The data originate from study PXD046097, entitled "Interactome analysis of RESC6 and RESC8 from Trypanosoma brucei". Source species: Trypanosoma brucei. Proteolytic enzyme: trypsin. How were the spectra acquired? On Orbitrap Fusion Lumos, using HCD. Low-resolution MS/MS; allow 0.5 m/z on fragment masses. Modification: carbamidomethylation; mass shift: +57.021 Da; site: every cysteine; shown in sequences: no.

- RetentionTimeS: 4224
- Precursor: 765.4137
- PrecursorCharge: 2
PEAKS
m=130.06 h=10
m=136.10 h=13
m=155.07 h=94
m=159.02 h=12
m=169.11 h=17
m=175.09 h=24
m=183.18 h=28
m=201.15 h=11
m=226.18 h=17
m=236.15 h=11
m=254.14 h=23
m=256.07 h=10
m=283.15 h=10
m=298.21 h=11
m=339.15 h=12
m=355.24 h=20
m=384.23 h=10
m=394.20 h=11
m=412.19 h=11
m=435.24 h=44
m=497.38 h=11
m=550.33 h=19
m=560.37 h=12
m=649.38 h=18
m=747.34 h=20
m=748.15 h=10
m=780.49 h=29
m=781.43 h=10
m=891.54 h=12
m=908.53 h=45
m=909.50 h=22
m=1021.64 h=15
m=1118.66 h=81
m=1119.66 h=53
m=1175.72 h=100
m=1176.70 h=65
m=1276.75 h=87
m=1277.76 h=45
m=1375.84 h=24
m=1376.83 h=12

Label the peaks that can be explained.
175.09 [y1 +R], 435.24 [y3 +FL], 550.33 [y4 +D], 649.38 [y5 +V], 780.49 [y6 +M], 908.53 [y7 +Q], 1021.64 [y8 +I], 1118.66 [y9 +P], 1175.72 [y10 +G], 1276.75 [y11 +T], 1375.84 [y12 +V], 155.07 [b2 +GP], 254.14 [b3 +V], 355.24 [b4 +T], 412.19 [b5 +G], 891.54 [y7-NH3], 236.15 [b3-H2O], 394.20 [b5-H2O], 226.18 [a3], 384.23 [a5], 781.43 [y6 13C], 909.50 [y7 13C], 1119.66 [y9 13C], 1176.70 [y10 13C], 1277.76 [y11 13C], 1376.83 [y12 13C]

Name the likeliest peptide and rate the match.
  GPVTGPIQMVDFLR: 0.99

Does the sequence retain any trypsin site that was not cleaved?
None present.

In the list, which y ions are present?
y1, y3, y4, y5, y6, y7, y8, y9, y10, y11 and y12.